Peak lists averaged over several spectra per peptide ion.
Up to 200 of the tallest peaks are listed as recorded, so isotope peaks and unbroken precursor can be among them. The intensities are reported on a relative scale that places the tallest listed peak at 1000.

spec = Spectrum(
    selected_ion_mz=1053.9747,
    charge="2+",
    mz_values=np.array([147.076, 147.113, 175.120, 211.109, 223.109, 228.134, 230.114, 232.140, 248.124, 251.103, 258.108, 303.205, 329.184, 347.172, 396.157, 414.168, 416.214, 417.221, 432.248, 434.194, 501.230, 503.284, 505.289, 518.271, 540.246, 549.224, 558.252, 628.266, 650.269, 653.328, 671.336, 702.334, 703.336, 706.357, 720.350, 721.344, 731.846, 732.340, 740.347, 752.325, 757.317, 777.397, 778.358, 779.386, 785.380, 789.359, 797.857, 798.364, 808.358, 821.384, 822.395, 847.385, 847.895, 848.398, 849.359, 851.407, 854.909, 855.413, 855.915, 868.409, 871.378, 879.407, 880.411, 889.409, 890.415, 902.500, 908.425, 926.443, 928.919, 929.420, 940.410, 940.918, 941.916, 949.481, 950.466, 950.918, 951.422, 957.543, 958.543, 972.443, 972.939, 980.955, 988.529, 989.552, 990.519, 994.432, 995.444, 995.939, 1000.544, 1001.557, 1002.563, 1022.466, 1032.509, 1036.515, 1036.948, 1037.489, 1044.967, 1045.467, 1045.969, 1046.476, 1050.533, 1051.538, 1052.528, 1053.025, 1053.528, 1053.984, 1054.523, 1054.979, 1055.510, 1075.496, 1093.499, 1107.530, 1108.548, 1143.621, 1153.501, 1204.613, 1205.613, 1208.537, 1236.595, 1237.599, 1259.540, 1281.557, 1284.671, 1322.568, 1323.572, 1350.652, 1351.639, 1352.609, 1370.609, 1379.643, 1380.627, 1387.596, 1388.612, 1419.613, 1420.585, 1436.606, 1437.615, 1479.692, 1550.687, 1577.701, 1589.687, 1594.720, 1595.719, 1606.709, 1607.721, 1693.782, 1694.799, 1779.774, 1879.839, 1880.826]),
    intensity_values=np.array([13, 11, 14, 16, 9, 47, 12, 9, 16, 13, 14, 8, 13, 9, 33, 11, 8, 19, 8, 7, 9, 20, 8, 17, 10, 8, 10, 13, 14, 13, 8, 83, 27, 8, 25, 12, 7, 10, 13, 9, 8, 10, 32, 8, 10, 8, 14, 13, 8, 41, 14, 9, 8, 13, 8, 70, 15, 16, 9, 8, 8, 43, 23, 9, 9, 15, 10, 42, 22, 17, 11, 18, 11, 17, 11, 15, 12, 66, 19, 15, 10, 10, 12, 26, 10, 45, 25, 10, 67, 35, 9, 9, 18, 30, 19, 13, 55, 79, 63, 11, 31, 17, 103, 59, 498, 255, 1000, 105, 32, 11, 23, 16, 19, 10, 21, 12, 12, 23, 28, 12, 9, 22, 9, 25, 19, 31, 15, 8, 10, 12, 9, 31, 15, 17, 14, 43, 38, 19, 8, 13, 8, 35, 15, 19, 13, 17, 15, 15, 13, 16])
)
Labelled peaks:
m/z 147.076: y1 +Q
m/z 248.124: y2 +T
m/z 650.269: y6
m/z 778.358: y7 +K
m/z 879.407: y8 +T
m/z 994.432: y9 +D
m/z 1093.499: y10 +V
m/z 1208.537: y11 +D
m/z 1322.568: y12 +N
m/z 1436.606: y13 +N
m/z 1606.709: y15 +GI
m/z 1879.839: y18 +TGD
m/z 940.410: y18²⁺
m/z 228.134: b2 +VQ
m/z 329.184: b3 +T
m/z 501.230: b5 +GD
m/z 558.252: b6 +G
m/z 671.336: b7 +I
m/z 785.380: b8 +N
m/z 980.955: b19²⁺
m/z 230.114: y2-H2O
m/z 1075.496: y10-H2O
m/z 1589.687: y15-NH3
m/z 211.109: b2-NH3
m/z 540.246: b6-H2O
m/z 653.328: b7-H2O
m/z 720.350: b14-H2O²⁺
m/z 871.378: b17-NH3²⁺
m/z 1044.967: precursor-H2O²⁺
m/z 1045.467: precursor-NH3²⁺
m/z 1053.984: precursor²⁺
m/z 880.411: y8 M+1
m/z 940.918: y18²⁺ M+1
m/z 995.444: y9 M+1
m/z 1045.969: precursor-NH3²⁺ M+1
m/z 1046.476: precursor-NH3²⁺ M+2
m/z 1323.572: y12 M+1
m/z 1437.615: y13 M+1
m/z 1607.721: y15 M+1
m/z 1880.826: y18 M+1
Proposed sequence: VQTGDGINNDVDTKT(fo)DGTTQ (0.55); VQTGDGINNDVDTKTDGT(fo)TQ (0.40)
Protein: Uncharacterized protein YbgS (ybgS, P0AAV6) | Residues: 107-126 | Taxon: Escherichia coli

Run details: The specimen is from Escherichia coli. Fragmentation | HCD.